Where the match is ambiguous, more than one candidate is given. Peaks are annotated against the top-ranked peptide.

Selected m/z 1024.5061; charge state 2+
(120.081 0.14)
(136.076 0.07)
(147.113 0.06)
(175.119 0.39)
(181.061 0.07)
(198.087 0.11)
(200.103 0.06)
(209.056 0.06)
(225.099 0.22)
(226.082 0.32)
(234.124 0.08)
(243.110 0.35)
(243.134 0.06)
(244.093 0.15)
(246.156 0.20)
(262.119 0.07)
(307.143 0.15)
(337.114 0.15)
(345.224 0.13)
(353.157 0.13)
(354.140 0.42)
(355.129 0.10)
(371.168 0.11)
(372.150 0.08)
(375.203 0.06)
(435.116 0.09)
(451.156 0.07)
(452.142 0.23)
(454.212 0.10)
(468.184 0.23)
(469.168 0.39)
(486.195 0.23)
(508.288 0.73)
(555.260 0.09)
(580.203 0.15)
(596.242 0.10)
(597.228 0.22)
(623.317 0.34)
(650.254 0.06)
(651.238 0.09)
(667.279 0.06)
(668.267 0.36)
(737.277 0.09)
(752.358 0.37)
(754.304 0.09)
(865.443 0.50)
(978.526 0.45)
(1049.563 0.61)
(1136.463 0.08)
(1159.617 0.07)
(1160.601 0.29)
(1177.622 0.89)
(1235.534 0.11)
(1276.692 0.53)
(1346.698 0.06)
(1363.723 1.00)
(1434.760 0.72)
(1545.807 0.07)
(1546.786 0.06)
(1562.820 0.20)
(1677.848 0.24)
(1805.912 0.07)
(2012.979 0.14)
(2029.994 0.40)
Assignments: 136.076 = imm(Y), 175.119 = y1, 200.103 = internal QA, 225.099 = b2-H2O, 226.082 = b2-NH3, 243.110 = b2, 243.134 = internal LE, 244.093 = internal QD, 246.156 = y2, 345.224 = y3, 353.157 = b3-H2O, 354.140 = b3-NH3, 371.168 = b3, 372.150 = internal QDQ, 468.184 = b4-H2O, 469.168 = b4-NH3, 486.195 = b4, 508.288 = y4, 596.242 = b5-H2O, 597.228 = b5-NH3, 623.317 = y5, 667.279 = b6-H2O, 668.267 = b6-NH3, 752.358 = y6, 865.443 = y7, 978.526 = y8, 1049.563 = y9, 1159.617 = y10-H2O, 1160.601 = y10-NH3, 1177.622 = y10, 1276.692 = y11, 1346.698 = y12-NH3, 1363.723 = y12, 1434.760 = y13, 1562.820 = y14, 1677.848 = y15, 1805.912 = y16
Rank 1: QNQDQASVQALLEDYVAR
Estimated probability: 99%
Also possible: none
Mods: none
Elemental formula: C86H138N26O32
Calculated mass: 2046.9970 Da
Explained intensity: 79%
Observed mass: 2046.998 Da

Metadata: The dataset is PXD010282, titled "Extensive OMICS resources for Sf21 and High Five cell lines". The study covers Spodoptera frugiperda and Trichoplusia ni. Sample details: strain: Sf21; material: cells; extract: tryptic peptides, high pH reversed-phase prefractionated; method: MaxQuant Andromeda peak list, HCD FTMS. For digestion, trypsin was used. Processing: isotope clusters collapsed and converted to charge 1; other peaks left as measured.